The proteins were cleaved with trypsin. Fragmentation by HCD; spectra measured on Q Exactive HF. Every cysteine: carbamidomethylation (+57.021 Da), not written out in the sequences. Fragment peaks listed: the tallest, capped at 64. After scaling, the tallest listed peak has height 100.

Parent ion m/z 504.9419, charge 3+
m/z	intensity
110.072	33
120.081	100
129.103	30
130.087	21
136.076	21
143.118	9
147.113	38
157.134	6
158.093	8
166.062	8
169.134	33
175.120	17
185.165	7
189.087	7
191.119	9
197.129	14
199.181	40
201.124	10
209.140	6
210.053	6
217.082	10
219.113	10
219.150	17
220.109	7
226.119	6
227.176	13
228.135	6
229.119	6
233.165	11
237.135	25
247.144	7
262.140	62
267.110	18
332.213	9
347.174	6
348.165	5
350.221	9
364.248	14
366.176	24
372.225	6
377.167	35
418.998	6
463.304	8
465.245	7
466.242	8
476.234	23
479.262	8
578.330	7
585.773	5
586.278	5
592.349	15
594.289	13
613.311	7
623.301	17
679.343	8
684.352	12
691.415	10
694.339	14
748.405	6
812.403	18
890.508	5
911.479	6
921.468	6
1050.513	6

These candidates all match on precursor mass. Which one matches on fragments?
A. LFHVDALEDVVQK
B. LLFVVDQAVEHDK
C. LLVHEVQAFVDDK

Choose C, LLVHEVQAFVDDK. b and y ions matched: 1 for A, 3 for B and 15 for C.

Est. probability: 99%
Interpreted peaks:
ion	m/z
immonium F	120.08
y2+	262.14
a2+	199.18
y1+	147.11
y3+	377.17
immonium H	110.07
y1-H2O+	129.10
internal-VH	237.14
internal-VHE	366.18
y4+	476.23
y1-NH3+	130.09
internal-HE	267.11
y5+	623.30
internal-FV-CO	219.15
b5+	592.35
y6+	694.34
b2+	227.18
y10++	594.29
internal-AF	219.11
internal-EV-CO	201.12
b6+	691.42
internal-LVH	350.22
internal-AF-CO	191.12
b4+	463.30
internal-LVHE	479.26
y3++	189.09
internal-FV	247.14
internal-VHEV	465.25
y9+	1050.51
y8+	921.47
internal-EV	229.12
internal-QAF	347.17
internal-VQ	228.14
internal-VH-CO	209.14
b8+	890.51
internal-VHE-H2O	348.17
y10-NH3++	585.77
y10-NH3++ M+1	586.28